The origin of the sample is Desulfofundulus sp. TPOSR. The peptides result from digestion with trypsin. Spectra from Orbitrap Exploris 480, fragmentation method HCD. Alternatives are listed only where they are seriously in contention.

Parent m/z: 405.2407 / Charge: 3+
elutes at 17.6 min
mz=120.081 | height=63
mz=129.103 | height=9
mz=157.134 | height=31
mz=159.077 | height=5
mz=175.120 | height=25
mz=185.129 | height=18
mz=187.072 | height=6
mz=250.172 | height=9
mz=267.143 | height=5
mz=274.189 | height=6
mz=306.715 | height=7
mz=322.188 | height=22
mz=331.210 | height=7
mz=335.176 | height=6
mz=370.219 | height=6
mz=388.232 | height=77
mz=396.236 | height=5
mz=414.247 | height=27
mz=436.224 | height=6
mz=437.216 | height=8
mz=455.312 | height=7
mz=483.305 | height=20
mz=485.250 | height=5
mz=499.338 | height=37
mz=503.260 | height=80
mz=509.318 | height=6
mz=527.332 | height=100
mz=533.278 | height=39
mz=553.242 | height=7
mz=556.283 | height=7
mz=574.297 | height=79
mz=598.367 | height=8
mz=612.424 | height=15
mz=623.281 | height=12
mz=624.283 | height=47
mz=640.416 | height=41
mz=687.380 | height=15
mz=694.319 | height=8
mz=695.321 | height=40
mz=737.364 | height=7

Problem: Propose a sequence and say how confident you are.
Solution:
#1 GRVTILADGGVR - 99%

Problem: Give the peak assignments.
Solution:
527.332 b(5)
503.260 y(5)
574.297 y(6)
388.232 y(4)
640.416 b(6)
499.338 a(5)
157.134 int(LA-CO)
414.247 b(4)
175.120 y(1)
185.129 int(LA)
612.424 a(6)
687.380 y(7)
331.210 y(3)
556.283 y(6)-H2O
509.318 b(5)-H2O
274.189 y(2)
187.072 int(AD)
370.219 y(4)-H2O
396.236 b(4)-H2O
485.250 y(5)-H2O
159.077 int(AD-CO)

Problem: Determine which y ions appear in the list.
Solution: y1, y2, y3, y4, y5, y6 and y7.

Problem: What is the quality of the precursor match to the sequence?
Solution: By calculation the m/z is 405.2386, which means an error of +5.3 ppm.

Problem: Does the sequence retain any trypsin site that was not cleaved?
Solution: 1; cleavage was missed after R2.